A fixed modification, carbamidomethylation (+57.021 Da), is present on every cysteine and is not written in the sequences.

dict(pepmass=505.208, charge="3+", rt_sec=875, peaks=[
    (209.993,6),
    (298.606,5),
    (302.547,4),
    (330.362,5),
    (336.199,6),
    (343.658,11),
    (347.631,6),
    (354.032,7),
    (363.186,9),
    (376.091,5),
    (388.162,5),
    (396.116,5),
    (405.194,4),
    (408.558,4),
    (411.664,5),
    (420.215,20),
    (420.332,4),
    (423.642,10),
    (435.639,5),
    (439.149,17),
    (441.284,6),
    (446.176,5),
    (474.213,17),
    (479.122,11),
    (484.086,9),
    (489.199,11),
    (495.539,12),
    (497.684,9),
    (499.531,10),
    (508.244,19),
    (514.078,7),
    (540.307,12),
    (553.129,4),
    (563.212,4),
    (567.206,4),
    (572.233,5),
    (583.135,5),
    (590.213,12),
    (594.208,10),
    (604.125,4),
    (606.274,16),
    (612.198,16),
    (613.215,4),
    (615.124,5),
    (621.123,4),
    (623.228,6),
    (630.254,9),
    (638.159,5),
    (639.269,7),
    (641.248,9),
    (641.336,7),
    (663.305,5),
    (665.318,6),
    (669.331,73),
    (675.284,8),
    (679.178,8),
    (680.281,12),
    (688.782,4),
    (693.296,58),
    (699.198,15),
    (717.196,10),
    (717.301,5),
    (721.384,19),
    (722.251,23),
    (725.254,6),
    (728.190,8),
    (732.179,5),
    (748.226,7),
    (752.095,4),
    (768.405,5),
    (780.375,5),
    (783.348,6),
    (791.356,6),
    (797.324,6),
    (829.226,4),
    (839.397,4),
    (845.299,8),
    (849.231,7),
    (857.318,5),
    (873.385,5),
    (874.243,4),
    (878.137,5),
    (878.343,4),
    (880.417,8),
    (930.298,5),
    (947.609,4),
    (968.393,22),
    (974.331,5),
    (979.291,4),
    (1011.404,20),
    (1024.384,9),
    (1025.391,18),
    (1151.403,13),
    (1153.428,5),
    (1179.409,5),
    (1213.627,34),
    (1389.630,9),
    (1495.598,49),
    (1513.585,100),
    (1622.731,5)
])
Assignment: HVVFGEVSDQESK + an iron(III) ion in place of three protons (+52.911 Da) (site open) [0.90]
Species: Periconia digitata
What each peak is: y3 (363.186), y5 (606.274), y6 (693.296), y8 (974.331), y12²⁺ (688.782), b3 (336.199), b6 (722.251), y4-NH3 (474.213), y6-H2O (675.284), y12-NH3²⁺ (680.281), b10-H2O²⁺ (567.206), precursor-NH3³⁺ (499.531)

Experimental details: The analysed material came from Periconia digitata. The sample: strain: Y3 (CNCM I-4278); material: mycelium. Proteins were subjected to digestion with trypsin. Instrument used: timsTOF Pro.